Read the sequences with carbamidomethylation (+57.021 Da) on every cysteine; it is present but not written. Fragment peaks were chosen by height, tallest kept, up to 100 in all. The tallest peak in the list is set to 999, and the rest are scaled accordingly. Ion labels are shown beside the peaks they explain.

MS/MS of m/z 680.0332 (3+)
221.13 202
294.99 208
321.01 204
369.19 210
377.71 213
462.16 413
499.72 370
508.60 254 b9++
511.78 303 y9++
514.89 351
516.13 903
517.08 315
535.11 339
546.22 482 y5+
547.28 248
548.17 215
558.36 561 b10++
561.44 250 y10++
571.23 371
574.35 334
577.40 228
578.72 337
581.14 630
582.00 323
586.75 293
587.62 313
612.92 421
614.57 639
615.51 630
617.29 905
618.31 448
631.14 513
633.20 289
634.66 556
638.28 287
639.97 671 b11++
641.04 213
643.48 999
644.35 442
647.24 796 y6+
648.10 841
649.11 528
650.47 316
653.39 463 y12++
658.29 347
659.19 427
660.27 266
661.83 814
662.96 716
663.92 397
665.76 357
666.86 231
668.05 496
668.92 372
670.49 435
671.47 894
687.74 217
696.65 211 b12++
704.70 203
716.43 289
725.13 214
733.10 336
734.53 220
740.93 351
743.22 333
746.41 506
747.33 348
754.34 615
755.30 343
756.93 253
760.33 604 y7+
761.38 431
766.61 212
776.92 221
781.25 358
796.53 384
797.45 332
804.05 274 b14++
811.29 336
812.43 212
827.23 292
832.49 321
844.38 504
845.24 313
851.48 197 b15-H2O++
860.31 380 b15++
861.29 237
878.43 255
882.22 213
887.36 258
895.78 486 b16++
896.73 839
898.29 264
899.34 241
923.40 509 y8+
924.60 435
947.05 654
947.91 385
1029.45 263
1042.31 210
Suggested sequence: LFQENTPSVVYITNLATK
Certainty: 90%
Close rivals: none in contention
Molecular formula: C93H148N22O29
Theoretical neutral mass: 2037.0783 Da
Error: -0.2 ppm
Matched intensity: 16%
Bond coverage: 10 of 17
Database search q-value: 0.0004
Measured neutral mass: 2037.078 Da
Order not fixed by the main ion series: L1-T6, P7-S8, T17-K18

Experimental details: Proteins were subjected to digestion with trypsin. Fragmentation by CID. Fragments were measured at unit resolution, so match them within 0.5 m/z.